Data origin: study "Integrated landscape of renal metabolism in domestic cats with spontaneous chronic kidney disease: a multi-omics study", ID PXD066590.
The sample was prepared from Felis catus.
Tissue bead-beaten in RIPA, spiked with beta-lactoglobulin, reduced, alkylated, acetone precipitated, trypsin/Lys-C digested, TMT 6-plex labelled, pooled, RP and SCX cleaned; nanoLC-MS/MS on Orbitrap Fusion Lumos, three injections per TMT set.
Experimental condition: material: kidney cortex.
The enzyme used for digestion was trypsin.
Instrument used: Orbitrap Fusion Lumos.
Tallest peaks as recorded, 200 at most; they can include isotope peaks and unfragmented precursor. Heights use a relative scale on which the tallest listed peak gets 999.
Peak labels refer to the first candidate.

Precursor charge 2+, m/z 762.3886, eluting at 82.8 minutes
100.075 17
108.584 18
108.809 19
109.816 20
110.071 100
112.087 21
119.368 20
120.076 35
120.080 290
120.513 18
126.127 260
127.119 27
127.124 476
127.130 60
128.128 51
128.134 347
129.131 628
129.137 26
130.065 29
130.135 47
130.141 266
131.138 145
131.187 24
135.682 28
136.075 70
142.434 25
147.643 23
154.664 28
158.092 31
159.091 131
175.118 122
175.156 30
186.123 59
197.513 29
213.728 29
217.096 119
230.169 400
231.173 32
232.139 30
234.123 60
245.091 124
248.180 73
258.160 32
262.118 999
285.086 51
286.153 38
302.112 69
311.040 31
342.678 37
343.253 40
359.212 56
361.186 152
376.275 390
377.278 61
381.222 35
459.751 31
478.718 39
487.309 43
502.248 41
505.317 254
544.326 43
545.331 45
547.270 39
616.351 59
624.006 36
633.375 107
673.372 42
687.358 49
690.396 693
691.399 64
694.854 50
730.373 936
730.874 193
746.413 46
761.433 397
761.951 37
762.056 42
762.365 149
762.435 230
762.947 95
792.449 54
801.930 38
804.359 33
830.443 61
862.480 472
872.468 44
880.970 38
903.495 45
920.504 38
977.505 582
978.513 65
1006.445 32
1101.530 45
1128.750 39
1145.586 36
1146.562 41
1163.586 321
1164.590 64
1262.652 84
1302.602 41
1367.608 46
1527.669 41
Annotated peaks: 376.275 is y1; 505.317 is y2; 633.375 is y3; 690.396 is y4; 381.222 is y5++; 862.480 is y6; 977.505 is y7; 1163.586 is y8; 1262.652 is y9; 262.118 is b2; 361.186 is b3; 547.270 is b4; 487.309 is y2-H2O; 616.351 is y3-NH3; 673.372 is y4-NH3; 1146.562 is y8-NH3; 245.091 is b2-NH3; 234.123 is a2; 258.160 is VW-CO internal; 286.153 is VW internal; 302.112 is WD internal; 120.080 is imm(F); 159.091 is imm(W); 230.169 is tag ion; 126.127 is reporter; 127.119 is reporter; 127.124 is reporter; 127.130 is reporter; 128.128 is reporter; 128.134 is reporter; 129.131 is reporter; 129.137 is reporter; 130.135 is reporter; 130.141 is reporter; 131.138 is reporter; 231.173 is tag ion isotope; 377.278 is y1 isotope; 691.399 is y4 isotope; 978.513 is y7 isotope; 1164.590 is y8 isotope
Top hit: FNVWDTAGQEK(+229.16) [99%]
Modified residues: a TMT 6/10/11-plex tag on K11; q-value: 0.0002